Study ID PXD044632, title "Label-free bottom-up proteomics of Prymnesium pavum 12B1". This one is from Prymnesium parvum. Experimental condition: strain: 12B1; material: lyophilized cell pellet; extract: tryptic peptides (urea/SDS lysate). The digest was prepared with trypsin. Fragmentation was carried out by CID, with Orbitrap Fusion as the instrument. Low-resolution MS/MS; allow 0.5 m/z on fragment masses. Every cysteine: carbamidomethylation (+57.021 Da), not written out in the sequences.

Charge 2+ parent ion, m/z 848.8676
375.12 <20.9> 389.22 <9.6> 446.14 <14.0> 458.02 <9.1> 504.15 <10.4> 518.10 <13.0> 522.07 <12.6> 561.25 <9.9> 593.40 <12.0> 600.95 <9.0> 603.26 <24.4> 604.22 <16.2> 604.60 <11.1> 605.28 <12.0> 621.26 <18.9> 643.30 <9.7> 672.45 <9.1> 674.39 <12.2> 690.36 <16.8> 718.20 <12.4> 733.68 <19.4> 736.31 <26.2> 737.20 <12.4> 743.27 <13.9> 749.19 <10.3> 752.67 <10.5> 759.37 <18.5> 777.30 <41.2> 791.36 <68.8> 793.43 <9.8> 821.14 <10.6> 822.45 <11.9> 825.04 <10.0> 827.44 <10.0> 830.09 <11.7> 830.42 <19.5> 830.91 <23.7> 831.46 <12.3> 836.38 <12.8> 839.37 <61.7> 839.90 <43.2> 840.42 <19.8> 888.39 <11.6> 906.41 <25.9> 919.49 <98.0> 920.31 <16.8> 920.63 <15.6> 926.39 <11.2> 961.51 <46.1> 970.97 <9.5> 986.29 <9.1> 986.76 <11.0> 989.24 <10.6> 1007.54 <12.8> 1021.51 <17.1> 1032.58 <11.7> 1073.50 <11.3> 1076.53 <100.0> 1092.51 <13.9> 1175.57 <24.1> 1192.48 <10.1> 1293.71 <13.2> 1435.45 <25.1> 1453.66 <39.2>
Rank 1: FDGSDVDGLTEDAMPK (99%)
Theoretical neutral mass: 1695.7298 Da | Precursor mass error: -5.4 ppm | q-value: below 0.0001 | Protein match: 3-beta hydroxysteroid dehydrogenase/isomerase domain-containing protein (AB1Y20_007905, A0AB34IUT4) | Residues whose order the peaks leave open: F1-D5, P15-K16
Peak labels: 375.12 = y3 | 389.22 = b4-H2O | 446.14 = y4 | 504.15 = b5-H2O | 522.07 = b5 | 561.25 = y5 | 603.26 = b6-H2O | 621.26 = b6 | 690.36 = y6 | 736.31 = b7 | 737.20 = b7 iso1 | 791.36 = y7 | 793.43 = b8 | 839.37 = precursor-H2O²⁺ | 888.39 = b9-H2O | 906.41 = b9 | 961.51 = y9 | 1007.54 = b10 | 1076.53 = y10 | 1175.57 = y11 | 1453.66 = b14